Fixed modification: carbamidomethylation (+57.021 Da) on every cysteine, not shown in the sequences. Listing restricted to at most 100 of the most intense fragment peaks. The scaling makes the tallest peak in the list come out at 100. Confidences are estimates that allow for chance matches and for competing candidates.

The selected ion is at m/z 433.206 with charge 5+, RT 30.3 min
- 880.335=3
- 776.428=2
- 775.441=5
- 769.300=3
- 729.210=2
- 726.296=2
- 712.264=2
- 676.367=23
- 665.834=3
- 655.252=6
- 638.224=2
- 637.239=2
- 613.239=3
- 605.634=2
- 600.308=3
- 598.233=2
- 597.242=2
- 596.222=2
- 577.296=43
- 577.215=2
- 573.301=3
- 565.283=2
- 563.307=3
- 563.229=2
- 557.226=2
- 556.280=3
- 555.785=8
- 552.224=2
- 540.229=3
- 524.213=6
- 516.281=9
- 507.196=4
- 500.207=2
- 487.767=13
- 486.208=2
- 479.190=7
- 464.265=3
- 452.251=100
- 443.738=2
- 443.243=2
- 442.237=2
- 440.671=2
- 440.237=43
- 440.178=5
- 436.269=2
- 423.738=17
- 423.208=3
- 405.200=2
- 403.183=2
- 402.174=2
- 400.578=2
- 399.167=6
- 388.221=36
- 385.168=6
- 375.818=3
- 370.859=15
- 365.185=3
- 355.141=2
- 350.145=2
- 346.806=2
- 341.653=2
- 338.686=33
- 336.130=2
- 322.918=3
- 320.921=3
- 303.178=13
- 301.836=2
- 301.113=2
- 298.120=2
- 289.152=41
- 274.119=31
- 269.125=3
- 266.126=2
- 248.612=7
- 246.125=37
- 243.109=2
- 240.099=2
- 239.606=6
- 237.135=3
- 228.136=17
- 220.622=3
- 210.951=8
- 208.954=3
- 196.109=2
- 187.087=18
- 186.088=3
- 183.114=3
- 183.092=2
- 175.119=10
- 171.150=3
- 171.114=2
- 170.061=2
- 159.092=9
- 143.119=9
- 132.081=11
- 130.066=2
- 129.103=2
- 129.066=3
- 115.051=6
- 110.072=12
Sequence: SWQGDGSPMANGAGAVVHHQR
Probability correct: 99%
Theoretical neutral mass: 2160.9872 Da; Matched intensity: 70%; Backbone bonds with an ion: 13 of 20; Taxon: Homo sapiens; Residues the ladder does not order: S1-W2, G4-A10
Fragment assignments:
y8 2+: 452.251
y4: 577.296
y3: 440.237
y4 2+: 289.152
a2: 246.125
y6 2+: 388.221
y5 2+: 338.686
b2: 274.119
y5: 676.367
internal GAV: 228.136
y7 2+: 423.738
y9 2+: 487.767
y2: 303.178
H immonium: 110.072
y1: 175.119
internal AV-CO: 143.119
y10 2+: 516.281
W immonium: 159.092
y6: 775.441
internal QG: 186.088
y3 2+: 220.622
y12-NH3 2+: 600.308
y11 2+: 573.301
internal VH: 237.135
internal GA: 129.066
y3-NH3: 423.208
b6-H2O: 613.239
internal HHQ: 403.183
b3: 402.174
y8 3+: 301.836
internal QGD: 301.113
internal ANG: 243.109
internal AV: 171.114
y8-NH3 2+: 443.738
internal HQ: 266.126

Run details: Sampled organism(s): Homo sapiens. The peptides result from digestion with trypsin. The spectra were recorded with HCD fragmentation.